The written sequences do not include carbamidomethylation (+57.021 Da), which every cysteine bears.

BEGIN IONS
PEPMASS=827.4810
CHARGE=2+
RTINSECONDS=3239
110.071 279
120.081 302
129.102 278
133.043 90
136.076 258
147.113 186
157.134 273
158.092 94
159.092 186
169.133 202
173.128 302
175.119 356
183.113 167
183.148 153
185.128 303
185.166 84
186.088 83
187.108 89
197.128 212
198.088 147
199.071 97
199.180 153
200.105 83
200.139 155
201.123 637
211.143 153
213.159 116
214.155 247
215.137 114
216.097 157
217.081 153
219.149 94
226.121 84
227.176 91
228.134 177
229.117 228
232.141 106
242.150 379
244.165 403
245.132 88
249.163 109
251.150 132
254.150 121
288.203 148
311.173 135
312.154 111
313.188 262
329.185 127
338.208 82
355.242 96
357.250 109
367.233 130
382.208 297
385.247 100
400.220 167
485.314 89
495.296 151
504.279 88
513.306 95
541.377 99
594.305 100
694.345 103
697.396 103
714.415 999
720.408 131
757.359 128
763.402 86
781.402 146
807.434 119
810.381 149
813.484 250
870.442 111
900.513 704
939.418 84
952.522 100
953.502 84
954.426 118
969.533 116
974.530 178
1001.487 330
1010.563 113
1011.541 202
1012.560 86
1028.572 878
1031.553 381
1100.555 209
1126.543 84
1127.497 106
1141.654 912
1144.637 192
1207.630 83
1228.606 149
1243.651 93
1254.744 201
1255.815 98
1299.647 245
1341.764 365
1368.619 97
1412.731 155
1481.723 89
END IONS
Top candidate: ALQSLLQSVPLSELR (0.99)
PTMs: none
Calculated mass: 1652.9461 Da
Precursor mass error: +0.8 ppm
Backbone bonds with an ion: 11 of 14
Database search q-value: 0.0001
From protein: 26S proteasome non-ATPase regulatory subunit 5 (PSMD5, Q0P5A6)
Species: Bos taurus
Precursor neutral mass: 1652.947 Da
Stretches of unproven order: A1-L2, P10-L11, S12-E13
Assignments: a(2) (157.134); y(1)-NH3 (158.092); y(1) (175.119); b(2) (185.128); y(2) (288.203); internal LQS-H2O (311.173); b(3) (313.188); internal LQS (329.185); b(4)-H2O (382.208); b(4) (400.220); b(5)-H2O (495.296); y(4) (504.279); b(5) (513.306); y(6)-NH3 (697.396); y(6) (714.415); y(7) (813.484); y(8) (900.513); y(9)-H2O (1010.563); y(9)-NH3 (1011.541); y(9) (1028.572); y(10) (1141.654); y(11) (1254.744); y(12) (1341.764)

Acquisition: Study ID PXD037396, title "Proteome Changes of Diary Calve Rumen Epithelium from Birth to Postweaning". Source organism: Bos taurus. Sample details: strain: Holstein; material: rumen epithelium. The digesting enzyme was trypsin. Spectra were acquired by HCD fragmentation; the instrument was Q Exactive HF.